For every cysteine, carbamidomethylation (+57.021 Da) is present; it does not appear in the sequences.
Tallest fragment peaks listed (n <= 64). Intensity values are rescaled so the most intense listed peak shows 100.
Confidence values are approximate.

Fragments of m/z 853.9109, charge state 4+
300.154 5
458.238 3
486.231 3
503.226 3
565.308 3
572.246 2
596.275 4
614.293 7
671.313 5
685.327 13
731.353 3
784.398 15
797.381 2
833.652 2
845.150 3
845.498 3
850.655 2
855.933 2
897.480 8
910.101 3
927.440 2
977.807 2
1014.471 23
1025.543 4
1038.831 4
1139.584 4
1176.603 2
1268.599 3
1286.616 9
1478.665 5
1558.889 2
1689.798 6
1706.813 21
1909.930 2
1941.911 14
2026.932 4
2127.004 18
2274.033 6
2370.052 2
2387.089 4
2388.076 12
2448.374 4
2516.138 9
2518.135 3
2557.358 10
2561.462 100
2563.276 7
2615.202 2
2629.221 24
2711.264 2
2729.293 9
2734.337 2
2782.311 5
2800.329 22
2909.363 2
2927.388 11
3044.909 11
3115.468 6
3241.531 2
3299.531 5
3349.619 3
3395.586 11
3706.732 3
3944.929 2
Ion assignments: y5 at 565.31, y13 at 1478.67, y16^2+ +YLV at 927.44, y18^2+ +SS at 1014.47, y19 +V at 2127.00, y20 +M(+15.99) at 2274.03, y21 +N at 2388.08, y22 +Q at 2516.14, y23 +L at 2629.22, y24^3+ +V at 910.10, y26 +QA at 2927.39, y29 +GEW at 3299.53, b3 +LGE at 300.15, b4 +W at 486.23, b5 +Q at 614.29, b6 +A at 685.33, b7 +V at 784.40, b8 +L at 897.48, b9 +Q at 1025.54, b10 +N at 1139.58, b11 +M(+15.99) at 1286.62, y21-18 at 2370.05, y24-17 at 2711.26, y25-17 at 2782.31, y26-18 at 2909.36, b11-18 at 1268.60, a4 at 458.24, parent^2+ at 1706.81, int(LQNM(+15.99)) at 503.23
Sequence: LGEWQAVLQNM(+15.99)VSSYLVHHGYCSTATAFAR (99%)
Modified residues: oxidation on M11
Elemental formula: C151H226N42O45S2
Monoisotopic mass: 3411.6129 Da
Mass error: +0.5 ppm
Explained intensity: 46%
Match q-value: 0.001

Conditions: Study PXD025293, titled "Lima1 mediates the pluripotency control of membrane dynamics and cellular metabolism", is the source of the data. The sample is from Mus musculus. Experimental condition: treatment: proximity-dependent biotinylation of Lima1 interactors; extract: anti-biotin antibody enrichment of biotinylated peptides. Enzyme used for proteolysis: trypsin. Run on timsTOF Pro. The software merged each recognised isotope cluster into one peak at charge 1.